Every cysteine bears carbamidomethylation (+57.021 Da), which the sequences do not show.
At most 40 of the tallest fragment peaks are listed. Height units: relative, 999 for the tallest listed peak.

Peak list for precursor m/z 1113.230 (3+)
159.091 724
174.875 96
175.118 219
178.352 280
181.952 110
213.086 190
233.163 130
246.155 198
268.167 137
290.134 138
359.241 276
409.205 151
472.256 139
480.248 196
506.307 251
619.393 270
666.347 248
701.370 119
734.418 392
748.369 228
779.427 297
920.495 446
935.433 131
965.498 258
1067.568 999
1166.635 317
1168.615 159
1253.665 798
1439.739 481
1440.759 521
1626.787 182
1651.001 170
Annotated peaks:
159.09,Imm-W
175.12,y1
213.09,int PD
246.16,y2
268.17,int PVA
359.24,y3
409.21,int PDPV
472.26,int PGGFL
480.25,int PDPVA
506.31,y4
619.39,y5
666.35,b7
734.42,y6
779.43,b8
920.50,y7
965.50,b10
1067.57,y8
1166.64,y9
1253.67,y10
1439.74,y11
Rank 1: VSPDPVAIDAPGGFLFEWWSVFWDIFIAR
How sure: near certain
Close rivals: -
Elemental formula: C165H225N35O40; Explained intensity: 76%; Backbone bonds with an ion: 14 of 28; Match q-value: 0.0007

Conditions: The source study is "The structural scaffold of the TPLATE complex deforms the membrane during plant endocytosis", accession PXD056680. This sample is of Arabidopsis thaliana origin. Protease: trypsin.